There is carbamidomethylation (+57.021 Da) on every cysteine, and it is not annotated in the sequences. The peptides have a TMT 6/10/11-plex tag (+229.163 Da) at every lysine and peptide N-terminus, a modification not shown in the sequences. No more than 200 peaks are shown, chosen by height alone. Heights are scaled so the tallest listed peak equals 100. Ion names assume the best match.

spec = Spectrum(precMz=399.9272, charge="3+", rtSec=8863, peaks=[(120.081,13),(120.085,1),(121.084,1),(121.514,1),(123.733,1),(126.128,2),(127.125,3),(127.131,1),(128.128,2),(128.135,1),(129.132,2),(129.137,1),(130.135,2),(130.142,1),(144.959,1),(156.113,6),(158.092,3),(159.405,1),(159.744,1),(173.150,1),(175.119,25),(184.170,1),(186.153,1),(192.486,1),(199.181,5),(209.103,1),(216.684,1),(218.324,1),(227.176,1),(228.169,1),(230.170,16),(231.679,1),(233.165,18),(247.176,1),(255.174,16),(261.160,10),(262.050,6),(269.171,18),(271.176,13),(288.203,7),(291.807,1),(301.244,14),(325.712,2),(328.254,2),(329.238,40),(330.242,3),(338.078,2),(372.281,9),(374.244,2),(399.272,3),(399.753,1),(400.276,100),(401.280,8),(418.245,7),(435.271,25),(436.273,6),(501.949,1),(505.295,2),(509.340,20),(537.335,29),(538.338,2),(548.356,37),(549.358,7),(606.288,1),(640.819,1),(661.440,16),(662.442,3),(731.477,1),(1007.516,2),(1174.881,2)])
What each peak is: {"175.119": "y1 +R", "288.203": "y2 +L", "435.271": "y3 +F", "548.356": "y4 +L", "661.440": "y5 +L", "329.238": "b1 +V", "537.335": "b3 +AH", "269.171": "b3²⁺", "325.712": "b4²⁺ +L", "158.092": "y1-NH3", "271.176": "y2-NH3", "418.245": "y3-NH3", "301.244": "a1", "372.281": "a2", "509.340": "a3", "199.181": "internal-LL-CO", "209.103": "internal-AH", "227.176": "internal-LL", "233.165": "internal-LF-CO", "261.160": "internal-LF", "374.244": "internal-LLF", "120.081": "Imm-F", "230.170": "whole tag", "126.128": "reporter", "127.125": "reporter", "127.131": "reporter", "128.128": "reporter", "128.135": "reporter", "129.132": "reporter", "129.137": "reporter", "130.135": "reporter", "130.142": "reporter", "121.084": "Imm-F M+1", "330.242": "b1 M+1", "436.273": "y3 M+1", "538.338": "b3 M+1", "549.358": "y4 M+1", "662.442": "y5 M+1"}
First choice: VAHLLFLR (almost certain, 99%)
Chemical formula: C55[13C]4H97N14[15N]O11 | Precursor mass error: +0.1 ppm | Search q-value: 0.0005 | Specificity: one end was not made by the enzyme | Order not fixed by the main ion series: A2-H3

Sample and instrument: The biological material was derived from Homo sapiens. Enzymatic digestion was performed using trypsin. Run on Q Exactive, fragmented with HCD.